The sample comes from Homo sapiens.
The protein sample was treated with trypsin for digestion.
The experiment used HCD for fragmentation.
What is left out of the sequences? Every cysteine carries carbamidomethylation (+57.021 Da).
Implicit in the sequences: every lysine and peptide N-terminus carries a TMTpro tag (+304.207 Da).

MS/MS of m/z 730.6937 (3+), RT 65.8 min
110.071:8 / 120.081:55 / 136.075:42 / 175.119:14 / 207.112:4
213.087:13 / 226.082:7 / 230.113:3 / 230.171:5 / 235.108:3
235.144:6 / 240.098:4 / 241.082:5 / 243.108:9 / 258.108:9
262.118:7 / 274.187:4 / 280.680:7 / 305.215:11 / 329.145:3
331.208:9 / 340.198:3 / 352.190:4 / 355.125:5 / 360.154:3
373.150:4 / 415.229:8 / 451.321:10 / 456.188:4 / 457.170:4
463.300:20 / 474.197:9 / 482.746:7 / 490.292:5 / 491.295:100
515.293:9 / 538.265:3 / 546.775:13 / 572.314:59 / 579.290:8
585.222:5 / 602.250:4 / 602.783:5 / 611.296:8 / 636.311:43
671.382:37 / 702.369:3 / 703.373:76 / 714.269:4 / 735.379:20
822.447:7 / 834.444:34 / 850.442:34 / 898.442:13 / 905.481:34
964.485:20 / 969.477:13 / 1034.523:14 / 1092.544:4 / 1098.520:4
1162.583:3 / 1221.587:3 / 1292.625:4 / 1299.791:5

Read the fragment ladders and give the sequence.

Charge 3+ and m/z 730.6937 put the neutral mass of the precursor at 2189.059 Da.

Reading the y ions from the C-terminus, with water plus a proton (19.018) as the start:
y1 175.119: +156.101 = R
y2 274.187: +99.068 = V
y(n) 579.290: +305.103 = an unread stretch
y(n) 636.311: +57.021 = G
y(n) 735.379: +99.068 = V
y(n) 898.442: +163.063 = Y
y(n) 969.477: +71.035 = A
y(n) 1098.520: +129.043 = E
Remainder from the last y ion to MH+: 1091.55 = an unread stretch

b-ion series, N-terminus onward, starting at 1.007 (a proton):
b1 491.295: +490.288 = W with the terminal +304.21
b3 703.373: +212.078 = tentatively D + P, order unknown
b4 850.442: +147.069 = F
b5 964.485: +114.043 = N
b6 1092.544: +128.059 = Q
b7 1221.587: +129.043 = E
b8 1292.625: +71.038 = A

Result: W{212.078}FNQEAYVG{305.103}VR, incomplete where a mass is shown.

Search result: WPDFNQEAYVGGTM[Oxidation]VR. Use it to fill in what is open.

- PD: calculated 212.080, observed 212.078
- GTM[Oxidation]: calculated 305.105, observed 305.103
The peptide's calculated mass is 2189.054 Da.

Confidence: 0.99
Peak labels: 120.08 (F immonium), 136.08 (Y immonium), 175.12 (y1), 207.11 (internal AY-CO), 213.09 (internal PD), 230.11 (internal QE-CO), 235.11 (internal AY), 240.10 (internal QE-H2O), 243.11 (internal NQ), 258.11 (internal QE), 262.12 (internal FN), 274.19 (y2), 305.22 (cleaved tag), 329.15 (internal QEA), 360.15 (internal PDF), 463.30 (a1), 474.20 (internal PDFN), 491.30 (b1), 515.29 (y5-CH4SO), 572.31 (y6-CH4SO), 579.29 (y5), 636.31 (y6), 671.38 (y7-CH4SO), 703.37 (b3), 735.38 (y7), 822.45 (a4), 834.44 (y8-CH4SO), 850.44 (b4), 898.44 (y8), 905.48 (y9-CH4SO), 964.49 (b5), 969.48 (y9), 1034.52 (y10-CH4SO), 1092.54 (b6), 1098.52 (y10), 1162.58 (y11-CH4SO), 1221.59 (b7), 1292.63 (b8)